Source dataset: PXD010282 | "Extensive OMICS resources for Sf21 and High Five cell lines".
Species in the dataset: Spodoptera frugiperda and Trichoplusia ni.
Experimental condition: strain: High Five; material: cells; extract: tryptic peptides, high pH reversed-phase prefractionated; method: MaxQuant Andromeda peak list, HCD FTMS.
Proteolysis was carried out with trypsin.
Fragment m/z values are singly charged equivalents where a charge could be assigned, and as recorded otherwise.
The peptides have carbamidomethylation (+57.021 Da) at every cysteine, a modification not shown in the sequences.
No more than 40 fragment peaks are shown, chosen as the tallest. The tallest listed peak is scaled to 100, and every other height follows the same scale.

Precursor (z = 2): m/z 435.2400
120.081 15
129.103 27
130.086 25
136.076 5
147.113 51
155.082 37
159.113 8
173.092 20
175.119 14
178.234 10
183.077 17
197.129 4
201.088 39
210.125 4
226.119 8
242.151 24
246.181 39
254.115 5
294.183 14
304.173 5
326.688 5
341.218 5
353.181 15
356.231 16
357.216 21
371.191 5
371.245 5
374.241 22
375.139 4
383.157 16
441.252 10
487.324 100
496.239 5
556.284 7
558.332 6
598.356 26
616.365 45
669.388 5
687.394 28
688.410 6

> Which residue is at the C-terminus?
Lysine [K].

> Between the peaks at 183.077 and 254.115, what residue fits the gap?
A residue mass of 71.037, that of alanine (A), matches the observed gap of 71.038.

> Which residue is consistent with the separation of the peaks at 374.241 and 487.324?
Observed 113.083, residue mass 113.084, matched to leucine or isoleucine (L/I).

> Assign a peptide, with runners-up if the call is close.
[Gln->pyro-Glu]-QAAELQVK - firm

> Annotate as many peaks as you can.
129.103: y_1-H2O; 130.086: y_1-NH3; 147.113: y_1; 155.082: a_2; 173.092: int(AE-CO); 183.077: b_2; 201.088: int(AE); 226.119: a_3; 242.151: int(LQ); 246.181: y_2; 254.115: b_3; 341.218: int(LQV); 353.181: int(ELQ-H2O); 356.231: y_3-H2O; 357.216: y_3-NH3; 371.191: int(ELQ); 374.241: y_3; 383.157: b_4; 487.324: y_4; 496.239: b_5; 598.356: y_5-H2O; 616.365: y_5; 669.388: y_6-H2O

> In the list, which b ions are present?
b2, b3, b4 and b5.

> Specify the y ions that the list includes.
y1, y2, y3, y4 and y5.

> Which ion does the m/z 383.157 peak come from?
m/z 383.157 is identified as b_4, representing the first 4 residues (QAAE), charge 1+.

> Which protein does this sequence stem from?
Stress-induced-phosphoprotein 1 (LOC113497453, A0A7E5VWU5, Trichoplusia ni), residues 118 to 125.